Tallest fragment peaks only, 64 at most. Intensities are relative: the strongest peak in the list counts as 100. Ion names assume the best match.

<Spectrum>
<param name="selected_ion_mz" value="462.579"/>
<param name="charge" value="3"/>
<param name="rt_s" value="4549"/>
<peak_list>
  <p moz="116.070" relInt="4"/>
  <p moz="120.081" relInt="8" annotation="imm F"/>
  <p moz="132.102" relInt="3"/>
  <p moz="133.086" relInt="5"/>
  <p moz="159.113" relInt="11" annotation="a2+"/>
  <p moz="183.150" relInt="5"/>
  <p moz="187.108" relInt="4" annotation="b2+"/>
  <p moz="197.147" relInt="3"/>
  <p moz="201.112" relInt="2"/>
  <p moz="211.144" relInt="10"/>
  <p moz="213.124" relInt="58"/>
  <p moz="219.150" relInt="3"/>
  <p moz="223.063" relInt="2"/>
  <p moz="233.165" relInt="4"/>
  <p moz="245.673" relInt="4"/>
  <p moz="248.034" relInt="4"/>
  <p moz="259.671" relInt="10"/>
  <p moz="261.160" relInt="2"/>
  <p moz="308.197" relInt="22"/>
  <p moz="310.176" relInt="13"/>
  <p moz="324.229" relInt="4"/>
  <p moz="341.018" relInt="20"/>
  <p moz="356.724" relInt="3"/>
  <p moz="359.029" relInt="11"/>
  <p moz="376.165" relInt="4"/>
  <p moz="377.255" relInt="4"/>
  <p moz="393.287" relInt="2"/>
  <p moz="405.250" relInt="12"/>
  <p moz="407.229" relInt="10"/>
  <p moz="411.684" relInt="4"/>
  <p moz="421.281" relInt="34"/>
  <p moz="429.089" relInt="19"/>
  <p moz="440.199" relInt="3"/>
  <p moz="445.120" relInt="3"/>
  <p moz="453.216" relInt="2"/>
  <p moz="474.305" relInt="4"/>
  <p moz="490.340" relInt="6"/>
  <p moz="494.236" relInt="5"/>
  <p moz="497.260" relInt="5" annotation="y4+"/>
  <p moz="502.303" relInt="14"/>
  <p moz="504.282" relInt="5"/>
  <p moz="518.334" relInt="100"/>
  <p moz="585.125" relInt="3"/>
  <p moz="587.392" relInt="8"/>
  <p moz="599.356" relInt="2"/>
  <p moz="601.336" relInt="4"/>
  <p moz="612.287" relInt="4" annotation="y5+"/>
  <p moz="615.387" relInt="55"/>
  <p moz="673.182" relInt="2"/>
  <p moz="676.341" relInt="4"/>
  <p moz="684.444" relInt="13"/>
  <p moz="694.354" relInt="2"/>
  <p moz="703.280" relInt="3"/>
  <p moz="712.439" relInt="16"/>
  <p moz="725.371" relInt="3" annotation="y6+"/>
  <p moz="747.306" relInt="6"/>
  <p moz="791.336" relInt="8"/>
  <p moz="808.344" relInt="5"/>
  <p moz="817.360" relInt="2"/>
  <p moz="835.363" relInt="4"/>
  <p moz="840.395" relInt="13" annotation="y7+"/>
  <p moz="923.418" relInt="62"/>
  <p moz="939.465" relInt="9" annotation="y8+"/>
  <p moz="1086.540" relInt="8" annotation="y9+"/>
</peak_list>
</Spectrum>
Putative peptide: SVIFVDLDAHNR, 0.90
Calculated monoisotopic mass: 1384.7099 Da
Share of listed intensity explained: 9%
Source protein: Phosphorylase b kinase regulatory subunit beta (PHKB, Q93100)
Species: Homo sapiens
Residues the ladder does not order: S1-V2, A9-R12

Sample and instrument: The specimen is from Homo sapiens. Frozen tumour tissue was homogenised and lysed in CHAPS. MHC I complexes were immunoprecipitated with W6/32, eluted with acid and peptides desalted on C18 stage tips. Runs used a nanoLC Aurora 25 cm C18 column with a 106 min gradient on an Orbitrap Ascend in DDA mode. Conditions of this sample: material: primary tumor tissue (colon); clinical group: colorectal adenocarcinoma; extract: HLA class I peptides (W6/32 immunoprecipitation). Protease: none. Instrument: Orbitrap Ascend.